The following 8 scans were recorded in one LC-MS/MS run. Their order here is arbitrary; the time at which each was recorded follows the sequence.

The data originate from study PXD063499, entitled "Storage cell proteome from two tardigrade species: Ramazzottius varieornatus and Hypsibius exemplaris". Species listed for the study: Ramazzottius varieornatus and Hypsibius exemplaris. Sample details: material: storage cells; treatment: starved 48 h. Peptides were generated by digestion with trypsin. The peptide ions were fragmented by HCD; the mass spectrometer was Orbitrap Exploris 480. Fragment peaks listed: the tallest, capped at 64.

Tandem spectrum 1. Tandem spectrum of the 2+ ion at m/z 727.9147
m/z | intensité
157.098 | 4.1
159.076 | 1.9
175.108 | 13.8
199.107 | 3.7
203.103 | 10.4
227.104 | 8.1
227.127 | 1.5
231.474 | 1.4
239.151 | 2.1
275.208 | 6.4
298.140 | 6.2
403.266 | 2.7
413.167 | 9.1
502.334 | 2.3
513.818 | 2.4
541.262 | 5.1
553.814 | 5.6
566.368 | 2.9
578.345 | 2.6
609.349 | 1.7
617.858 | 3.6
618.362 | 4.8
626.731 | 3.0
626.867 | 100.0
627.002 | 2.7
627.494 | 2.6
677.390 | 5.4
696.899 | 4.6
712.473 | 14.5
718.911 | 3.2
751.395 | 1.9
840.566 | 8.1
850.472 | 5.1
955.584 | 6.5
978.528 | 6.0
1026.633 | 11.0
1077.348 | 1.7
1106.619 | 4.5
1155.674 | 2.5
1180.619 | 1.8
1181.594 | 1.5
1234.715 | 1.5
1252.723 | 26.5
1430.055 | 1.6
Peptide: TTPEADKPIVQKK - near certain
Labelled peaks: 275.208 y2 | 403.266 y3 | 502.334 y4 | 712.473 y6 | 840.566 y7 | 955.584 y8 | 1026.633 y9 | 513.818 y9 2+ | 1155.674 y10 | 578.345 y10 2+ | 1252.723 y11 | 626.867 y11 2+ | 677.390 y12 2+ | 203.103 b2 | 1180.619 b11 | 1234.715 y11-H2O | 617.858 y11-H2O 2+ | 175.108 a2 | 718.911 precursor-H2O 2+ | 199.107 int. TP | 227.104 int. PE | 298.140 int. PEA | 413.167 int. PEAD | 541.262 int. PEADK | 566.368 int. PIVQK | 618.362 y11-H2O 2+ M+1
Elution time: 46.0 minutes

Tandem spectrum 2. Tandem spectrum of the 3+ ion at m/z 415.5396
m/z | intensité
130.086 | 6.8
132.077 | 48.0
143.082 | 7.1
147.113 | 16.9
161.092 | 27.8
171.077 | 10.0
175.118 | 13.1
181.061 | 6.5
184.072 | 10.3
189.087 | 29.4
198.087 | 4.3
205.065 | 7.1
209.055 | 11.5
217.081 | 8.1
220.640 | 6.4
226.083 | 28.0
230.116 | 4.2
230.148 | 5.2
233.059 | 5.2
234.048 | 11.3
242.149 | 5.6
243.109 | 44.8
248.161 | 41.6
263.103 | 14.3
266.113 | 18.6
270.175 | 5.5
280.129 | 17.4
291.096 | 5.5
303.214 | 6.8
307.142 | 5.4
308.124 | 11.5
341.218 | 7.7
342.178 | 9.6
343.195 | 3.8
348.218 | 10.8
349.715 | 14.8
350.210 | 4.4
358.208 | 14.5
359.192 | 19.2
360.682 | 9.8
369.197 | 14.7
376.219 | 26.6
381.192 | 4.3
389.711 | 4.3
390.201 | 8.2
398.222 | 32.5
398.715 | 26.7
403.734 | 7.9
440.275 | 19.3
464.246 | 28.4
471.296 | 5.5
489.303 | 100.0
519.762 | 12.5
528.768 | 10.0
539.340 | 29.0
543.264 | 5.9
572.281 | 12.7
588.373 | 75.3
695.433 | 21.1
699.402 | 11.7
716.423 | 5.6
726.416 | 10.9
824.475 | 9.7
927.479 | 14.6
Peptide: TSECEGVVHKR - near certain
Labelled peaks: 175.118 y1 | 303.214 y2 | 440.275 y3 | 220.640 y3 2+ | 539.340 y4 | 270.175 y4 2+ | 695.433 y6 | 348.218 y6 2+ | 824.475 y7 | 927.479 y8 | 464.246 y8 2+ | 528.768 y9 2+ | 572.281 y10 2+ | 189.087 b2 | 403.734 y7-H2O 2+ | 519.762 y9-H2O 2+ | 171.077 b2-H2O | 161.092 a2
Elution time: 19.8 minutes

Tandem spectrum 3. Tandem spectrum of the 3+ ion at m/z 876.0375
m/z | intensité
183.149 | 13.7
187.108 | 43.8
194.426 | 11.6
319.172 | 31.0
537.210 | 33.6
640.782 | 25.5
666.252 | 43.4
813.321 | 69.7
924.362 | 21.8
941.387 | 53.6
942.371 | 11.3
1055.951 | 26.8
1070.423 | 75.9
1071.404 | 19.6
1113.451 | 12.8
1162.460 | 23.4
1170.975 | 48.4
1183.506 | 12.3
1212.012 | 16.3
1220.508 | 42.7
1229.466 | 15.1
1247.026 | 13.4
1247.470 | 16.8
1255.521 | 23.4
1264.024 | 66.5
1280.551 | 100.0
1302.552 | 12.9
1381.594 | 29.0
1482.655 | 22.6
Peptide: VSVDDNDFDHTTPIEQFECDSGR - near certain
Labelled peaks: 319.172 y3 | 537.210 y5 | 666.252 y6 | 813.321 y7 | 941.387 y8 | 1070.423 y9 | 1183.506 y10 | 1280.551 y11 | 640.782 y11 2+ | 1381.594 y12 | 1482.655 y13 | 1055.951 y18 2+ | 1113.451 y19 2+ | 1170.975 y20 2+ | 1220.508 y21 2+ | 1264.024 y22 2+ | 187.108 b2 | 924.362 y8-NH3 | 1162.460 y20-NH3 2+ | 1255.521 y22-NH3 2+
Elution time: 97.0 minutes

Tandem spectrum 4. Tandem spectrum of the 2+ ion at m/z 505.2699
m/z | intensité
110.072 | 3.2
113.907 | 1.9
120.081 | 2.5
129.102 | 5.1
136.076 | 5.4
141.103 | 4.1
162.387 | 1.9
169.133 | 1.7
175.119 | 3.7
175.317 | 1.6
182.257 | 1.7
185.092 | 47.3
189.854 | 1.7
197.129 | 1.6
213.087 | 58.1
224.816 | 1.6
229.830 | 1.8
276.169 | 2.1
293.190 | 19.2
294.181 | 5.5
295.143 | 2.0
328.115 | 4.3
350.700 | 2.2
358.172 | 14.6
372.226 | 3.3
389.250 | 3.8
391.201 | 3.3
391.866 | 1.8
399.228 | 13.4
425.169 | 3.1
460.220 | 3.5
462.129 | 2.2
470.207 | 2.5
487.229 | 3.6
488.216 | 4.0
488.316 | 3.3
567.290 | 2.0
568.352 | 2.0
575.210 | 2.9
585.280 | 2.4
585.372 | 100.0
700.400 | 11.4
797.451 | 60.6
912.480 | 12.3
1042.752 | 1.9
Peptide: PDPDPVLTR - near certain
Labelled peaks: 175.119 y1 | 276.169 y2 | 389.250 y3 | 488.316 y4 | 585.372 y5 | 293.190 y5 2+ | 700.400 y6 | 350.700 y6 2+ | 797.451 y7 | 399.228 y7 2+ | 912.480 y8 | 213.087 b2 | 425.169 b4 | 372.226 y3-NH3 | 185.092 a2 | 169.133 int. PV-CO | 197.129 int. PV | 328.115 int. DPD
Elution time: 45.8 minutes

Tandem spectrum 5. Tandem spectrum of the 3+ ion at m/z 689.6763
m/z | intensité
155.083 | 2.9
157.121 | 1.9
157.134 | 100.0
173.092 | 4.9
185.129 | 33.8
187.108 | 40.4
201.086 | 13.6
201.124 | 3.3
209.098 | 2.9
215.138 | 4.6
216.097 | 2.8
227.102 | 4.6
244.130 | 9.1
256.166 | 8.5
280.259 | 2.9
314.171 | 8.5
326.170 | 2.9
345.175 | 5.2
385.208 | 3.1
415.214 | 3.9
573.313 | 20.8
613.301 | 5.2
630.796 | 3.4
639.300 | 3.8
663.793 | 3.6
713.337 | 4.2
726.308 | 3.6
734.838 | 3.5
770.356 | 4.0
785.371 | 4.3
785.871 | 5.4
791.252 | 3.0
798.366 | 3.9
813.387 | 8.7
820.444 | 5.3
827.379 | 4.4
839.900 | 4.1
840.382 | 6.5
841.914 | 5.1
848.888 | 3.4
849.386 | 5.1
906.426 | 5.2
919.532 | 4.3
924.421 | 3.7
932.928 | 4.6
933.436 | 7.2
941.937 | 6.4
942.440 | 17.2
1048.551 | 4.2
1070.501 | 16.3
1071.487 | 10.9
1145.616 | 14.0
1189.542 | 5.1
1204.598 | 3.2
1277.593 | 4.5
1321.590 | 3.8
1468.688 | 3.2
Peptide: AIAELTFNHPTEHFNTGPA - very likely
Labelled peaks: 187.108 y2 | 244.130 y3 | 345.175 y4 | 1070.501 y10 | 1321.590 y12 | 1468.688 y13 | 734.838 y13 2+ | 785.371 y14 2+ | 841.914 y15 2+ | 906.426 y16 2+ | 941.937 y17 2+ | 185.129 b2 | 256.166 b3 | 385.208 b4 | 726.308 y7-NH3 | 1189.542 y11-H2O | 932.928 y17-H2O 2+ | 933.436 y17-NH3 2+ | 157.134 a2 | 155.083 int. GP | 173.092 int. AE-CO | 201.086 int. AE | 215.138 int. LT | 216.097 int. NT | 314.171 int. IAE | 785.871 y14 2+ M+1
Elution time: 73.8 minutes

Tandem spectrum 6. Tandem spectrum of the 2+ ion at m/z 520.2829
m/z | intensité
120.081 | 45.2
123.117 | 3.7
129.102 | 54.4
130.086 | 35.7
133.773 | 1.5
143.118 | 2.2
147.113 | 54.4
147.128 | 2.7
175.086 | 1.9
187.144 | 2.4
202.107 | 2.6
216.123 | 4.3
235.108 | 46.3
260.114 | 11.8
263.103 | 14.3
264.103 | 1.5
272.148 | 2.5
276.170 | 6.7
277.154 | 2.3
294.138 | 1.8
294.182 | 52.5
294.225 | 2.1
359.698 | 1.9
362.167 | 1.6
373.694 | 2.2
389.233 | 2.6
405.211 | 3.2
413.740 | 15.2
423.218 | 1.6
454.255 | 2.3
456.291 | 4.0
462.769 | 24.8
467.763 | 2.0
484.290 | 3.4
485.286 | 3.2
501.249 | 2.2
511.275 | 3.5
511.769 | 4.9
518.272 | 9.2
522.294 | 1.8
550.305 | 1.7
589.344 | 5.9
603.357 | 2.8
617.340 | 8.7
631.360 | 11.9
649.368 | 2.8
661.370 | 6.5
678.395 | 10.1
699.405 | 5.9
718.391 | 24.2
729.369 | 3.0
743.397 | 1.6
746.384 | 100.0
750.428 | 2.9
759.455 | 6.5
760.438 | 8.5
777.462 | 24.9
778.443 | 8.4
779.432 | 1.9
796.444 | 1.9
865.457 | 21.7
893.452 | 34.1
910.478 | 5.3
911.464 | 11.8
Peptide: DFVRVEFK - near certain
Labelled peaks: 147.113 y1 | 294.182 y2 | 522.294 y4 | 678.395 y5 | 777.462 y6 | 389.233 y6 2+ | 462.769 y7 2+ | 263.103 b2 | 362.167 b3 | 518.272 b4 | 617.340 b5 | 746.384 b6 | 373.694 b6 2+ | 893.452 b7 | 129.102 y1-H2O | 130.086 y1-NH3 | 276.170 y2-H2O | 277.154 y2-NH3 | 405.211 y3-H2O | 661.370 y5-NH3 | 759.455 y6-H2O | 760.438 y6-NH3 | 454.255 y7-NH3 2+ | 501.249 b4-NH3 | 235.108 a2 | 589.344 a5 | 718.391 a6 | 865.457 a7 | 511.275 precursor-H2O 2+ | 511.769 precursor-NH3 2+ | 484.290 int. VRVE | 120.081 immonium F
Elution time: 63.5 minutes

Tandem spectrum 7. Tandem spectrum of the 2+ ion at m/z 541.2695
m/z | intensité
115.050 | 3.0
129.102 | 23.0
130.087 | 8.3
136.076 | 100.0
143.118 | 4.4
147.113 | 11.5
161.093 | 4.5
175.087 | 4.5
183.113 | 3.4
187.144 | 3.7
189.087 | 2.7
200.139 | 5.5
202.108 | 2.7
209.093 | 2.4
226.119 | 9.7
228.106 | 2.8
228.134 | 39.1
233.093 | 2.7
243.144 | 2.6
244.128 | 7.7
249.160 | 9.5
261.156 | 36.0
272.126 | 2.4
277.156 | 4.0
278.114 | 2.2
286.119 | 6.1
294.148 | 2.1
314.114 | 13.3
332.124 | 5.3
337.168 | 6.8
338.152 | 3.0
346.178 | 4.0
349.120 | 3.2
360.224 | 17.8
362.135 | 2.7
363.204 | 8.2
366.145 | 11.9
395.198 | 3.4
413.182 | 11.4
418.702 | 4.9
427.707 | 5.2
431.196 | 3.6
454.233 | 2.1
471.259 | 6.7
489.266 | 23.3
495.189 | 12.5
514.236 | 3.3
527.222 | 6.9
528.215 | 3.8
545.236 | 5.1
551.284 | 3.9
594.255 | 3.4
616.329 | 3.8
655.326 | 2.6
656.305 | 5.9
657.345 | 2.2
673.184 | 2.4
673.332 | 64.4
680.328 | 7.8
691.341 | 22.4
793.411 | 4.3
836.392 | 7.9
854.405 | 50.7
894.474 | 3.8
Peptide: GGLYW[Oxidation]EVNK - very likely
Labelled peaks: 147.113 y1 | 261.156 y2 | 360.224 y3 | 489.266 y4 | 691.341 y5 | 346.178 y5 2+ | 854.405 y6 | 427.707 y6 2+ | 115.050 b2 | 228.134 b3 | 129.102 y1-H2O | 130.087 y1-NH3 | 243.144 y2-H2O | 244.128 y2-NH3 | 471.259 y4-H2O | 673.332 y5-H2O | 337.168 y5-H2O 2+ | 836.392 y6-H2O | 418.702 y6-H2O 2+ | 200.139 a3 | 249.160 int. LY-CO | 277.156 int. LY | 314.114 int. W[Oxidation]E-H2O | 332.124 int. W[Oxidation]E | 338.152 int. YW[Oxidation]-CO | 366.145 int. YW[Oxidation] | 413.182 int. W[Oxidation]EV-H2O | 431.196 int. W[Oxidation]EV | 495.189 int. YW[Oxidation]E | 545.236 int. W[Oxidation]EVN | 594.255 int. YW[Oxidation]EV | 136.076 immonium Y
Elution time: 46.5 minutes

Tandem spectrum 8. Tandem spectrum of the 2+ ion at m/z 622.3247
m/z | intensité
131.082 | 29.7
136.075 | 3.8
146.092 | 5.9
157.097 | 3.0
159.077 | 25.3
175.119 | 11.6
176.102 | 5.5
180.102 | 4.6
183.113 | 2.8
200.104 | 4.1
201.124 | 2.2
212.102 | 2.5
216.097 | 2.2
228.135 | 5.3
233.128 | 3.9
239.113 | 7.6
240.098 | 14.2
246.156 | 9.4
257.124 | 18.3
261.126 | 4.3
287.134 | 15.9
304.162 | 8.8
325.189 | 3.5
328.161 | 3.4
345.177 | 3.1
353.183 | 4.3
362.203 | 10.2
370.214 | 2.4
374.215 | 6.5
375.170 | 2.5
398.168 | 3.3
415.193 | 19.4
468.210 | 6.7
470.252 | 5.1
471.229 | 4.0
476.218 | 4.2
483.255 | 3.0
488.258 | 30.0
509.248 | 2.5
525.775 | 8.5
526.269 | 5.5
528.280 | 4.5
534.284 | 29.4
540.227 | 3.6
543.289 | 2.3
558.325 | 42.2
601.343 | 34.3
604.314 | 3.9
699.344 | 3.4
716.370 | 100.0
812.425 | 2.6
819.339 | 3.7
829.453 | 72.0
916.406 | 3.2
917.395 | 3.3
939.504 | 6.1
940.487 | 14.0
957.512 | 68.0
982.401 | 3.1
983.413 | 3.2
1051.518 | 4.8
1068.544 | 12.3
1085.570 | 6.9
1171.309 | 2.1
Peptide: SAQQIDINQAR - near certain
Labelled peaks: 175.119 y1 | 246.156 y2 | 374.215 y3 | 488.258 y4 | 601.343 y5 | 716.370 y6 | 829.453 y7 | 957.512 y8 | 1085.570 y9 | 543.289 y9 2+ | 159.077 b2 | 287.134 b3 | 415.193 b4 | 528.280 b5 | 471.229 y4-NH3 | 699.344 y6-NH3 | 812.425 y7-NH3 | 939.504 y8-H2O | 940.487 y8-NH3 | 470.252 y8-H2O 2+ | 1068.544 y9-NH3 | 534.284 y9-H2O 2+ | 398.168 b4-NH3 | 1051.518 b10-H2O | 131.082 a2 | 200.104 int. AQ | 228.135 int. IN | 257.124 int. QQ | 328.161 int. AQQ
Elution time: 40.7 minutes